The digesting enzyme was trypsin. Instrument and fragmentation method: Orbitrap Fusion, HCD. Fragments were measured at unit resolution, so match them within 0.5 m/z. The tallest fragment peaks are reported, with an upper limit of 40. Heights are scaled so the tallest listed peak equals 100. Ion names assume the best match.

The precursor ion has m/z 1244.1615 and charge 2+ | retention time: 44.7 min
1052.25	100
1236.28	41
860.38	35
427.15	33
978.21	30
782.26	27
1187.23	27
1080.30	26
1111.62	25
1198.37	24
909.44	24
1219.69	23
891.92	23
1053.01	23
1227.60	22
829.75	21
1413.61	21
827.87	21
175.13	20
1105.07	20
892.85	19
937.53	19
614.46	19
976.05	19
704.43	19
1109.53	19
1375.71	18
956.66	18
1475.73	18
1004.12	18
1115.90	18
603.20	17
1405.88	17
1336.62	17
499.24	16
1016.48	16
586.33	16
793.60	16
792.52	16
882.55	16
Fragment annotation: 175.13 = y1+; 586.33 = y5+; 956.66 = y8+; 1475.73 = y12+; 909.44 = y16++; 1080.30 = y20++; 614.46 = b6+; 499.24 = y4+ or b5+; 937.53 = b10-H2O+ or y17++
Interpretation: KTVVADGVGQGYKEVQEISPNLR
Confidence: highly likely, 90%
Modified residues: none; Molecular formula: C108H179N31O36; Precursor error: -1.8 ppm; Explained intensity: 19%; Cleavages seen: 7 of 22; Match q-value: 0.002; Measured neutral mass: 2486.308 Da; Order taken from the database: K1-V3, V4-D6, V8-G11, Y12-V15, Q16-I18, S19-L22